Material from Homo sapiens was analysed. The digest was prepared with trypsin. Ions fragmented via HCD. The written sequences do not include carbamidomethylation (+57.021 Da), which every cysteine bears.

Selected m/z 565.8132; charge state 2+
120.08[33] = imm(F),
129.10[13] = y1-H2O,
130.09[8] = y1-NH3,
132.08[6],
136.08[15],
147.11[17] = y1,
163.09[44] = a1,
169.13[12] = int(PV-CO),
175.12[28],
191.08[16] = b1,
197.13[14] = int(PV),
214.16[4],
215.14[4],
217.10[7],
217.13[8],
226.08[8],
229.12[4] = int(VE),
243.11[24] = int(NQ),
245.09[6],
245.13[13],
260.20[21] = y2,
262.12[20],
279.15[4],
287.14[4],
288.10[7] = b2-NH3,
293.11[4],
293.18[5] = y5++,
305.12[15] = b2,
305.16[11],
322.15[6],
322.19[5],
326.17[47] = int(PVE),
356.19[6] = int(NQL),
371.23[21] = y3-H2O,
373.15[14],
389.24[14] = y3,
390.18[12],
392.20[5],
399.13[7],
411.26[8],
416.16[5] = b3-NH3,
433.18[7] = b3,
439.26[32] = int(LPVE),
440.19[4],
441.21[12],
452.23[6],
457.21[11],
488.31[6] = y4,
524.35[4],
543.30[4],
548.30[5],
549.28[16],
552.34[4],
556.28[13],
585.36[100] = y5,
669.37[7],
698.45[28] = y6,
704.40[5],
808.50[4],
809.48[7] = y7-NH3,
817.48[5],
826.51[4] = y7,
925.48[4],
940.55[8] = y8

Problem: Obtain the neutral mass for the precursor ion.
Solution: 1129.612 Da, from (m/z − 1.00728) × 2.

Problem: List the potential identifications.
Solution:
1) [Carbamyl]-FNQLPVELK: secure, 99%

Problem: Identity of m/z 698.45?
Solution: What appears at m/z 698.45 is y6, namely the last 6 residues (LPVELK), charge 1+.